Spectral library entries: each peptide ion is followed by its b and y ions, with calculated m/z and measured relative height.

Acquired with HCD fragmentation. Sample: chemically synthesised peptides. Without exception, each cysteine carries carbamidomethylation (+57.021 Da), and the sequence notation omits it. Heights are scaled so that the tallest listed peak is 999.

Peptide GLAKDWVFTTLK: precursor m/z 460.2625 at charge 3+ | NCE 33
147.113 291 y1
171.113 219 b2
231.650 9 y4(2+)
242.150 32 b3
260.197 299 y2
305.184 66 y5(2+)
336.179 18 b6(2+)
361.245 359 y3
370.245 44 b4
385.713 6 b7(2+)
462.292 555 y4
485.272 169 b5
569.319 59 y9(2+)
604.837 82 y10(2+)
609.361 999 y5
671.351 435 b6
708.429 95 y6
770.420 112 b7
894.508 67 y7
917.488 5 b8
1009.535 153 y8

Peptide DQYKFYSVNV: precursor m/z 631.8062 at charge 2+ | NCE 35
118.086 208 y1
232.129 793 y2
244.093 999 b2
331.198 29 y3
407.156 274 b3
466.711 13 b7(2+)
535.251 82 b4
574.293 17 y9(2+)
682.320 271 b5
728.361 15 y6
845.383 192 b6
856.456 32 y7
932.415 219 b7
1019.520 53 y8
1031.483 69 b8

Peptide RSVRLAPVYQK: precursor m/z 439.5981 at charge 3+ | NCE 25
147.113 264 y1
250.159 36 b4(2+)
275.171 52 y2
306.701 6 b5(2+)
317.682 23 y5(2+)
342.219 75 b6(2+)
353.200 6 y6(2+)
390.746 16 b7(2+)
438.235 43 y3
499.310 10 b4
521.811 999 b9(2+)
580.843 9 y10(2+)
585.841 882 b10(2+)
634.356 45 y5
818.477 8 y7
1042.616 7 b9

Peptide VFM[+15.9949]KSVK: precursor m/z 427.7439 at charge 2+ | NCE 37
147.113 999 y1
246.181 210 y2
247.144 166 b2
304.675 30 y5(2+)
333.213 607 y3
378.210 186 y6(2+)
461.308 394 y4
608.344 327 y5
609.307 44 b5
755.412 256 y6

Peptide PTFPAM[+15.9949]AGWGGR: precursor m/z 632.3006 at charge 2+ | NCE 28
175.119 81 y1
199.108 318 b2
289.162 33 y3
346.176 185 b3
459.716 537 y9(2+)
475.241 30 y4
532.263 86 y5
533.250 778 y10(2+)
603.300 113 y6
732.339 51 b7
750.335 84 y7
821.372 90 y8
918.425 999 y9
1065.493 201 y10
1166.541 80 y11

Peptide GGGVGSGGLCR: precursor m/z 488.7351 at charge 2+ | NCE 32
115.050 19 b2
172.072 91 b3
175.119 35 y1
271.140 49 b4
281.642 3 y5(2+)
325.158 7 y6(2+)
328.162 8 b5
335.150 25 y2
353.669 4 y7(2+)
403.203 5 y8(2+)
415.194 5 b6
448.234 13 y3
505.255 52 y4
562.277 201 y5
649.309 210 y6
706.330 999 y7
805.398 22 y8
862.420 14 y9

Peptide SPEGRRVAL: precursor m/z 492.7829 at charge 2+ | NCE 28
132.102 102 y1
185.092 120 b2
203.139 157 y2
314.135 116 b3
336.219 999 y6(2+)
342.183 199 b6(2+)
391.717 119 b7(2+)
400.741 69 y7(2+)
427.236 188 b8(2+)
449.267 97 y8(2+)

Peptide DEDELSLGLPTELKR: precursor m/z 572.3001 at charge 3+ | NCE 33
175.119 227 y1
245.077 521 b2
273.174 140 y4(2+)
360.104 197 b3
372.224 376 y6(2+)
416.298 67 y3
457.277 101 y8(2+)
489.146 66 b4
513.819 94 y9(2+)
545.341 64 y4
557.335 161 y10(2+)
613.877 81 y11(2+)
646.388 139 y5
735.912 93 y13(2+)
743.441 999 y6
856.525 56 y7
913.547 344 y8
1026.631 82 y9
1113.663 108 y10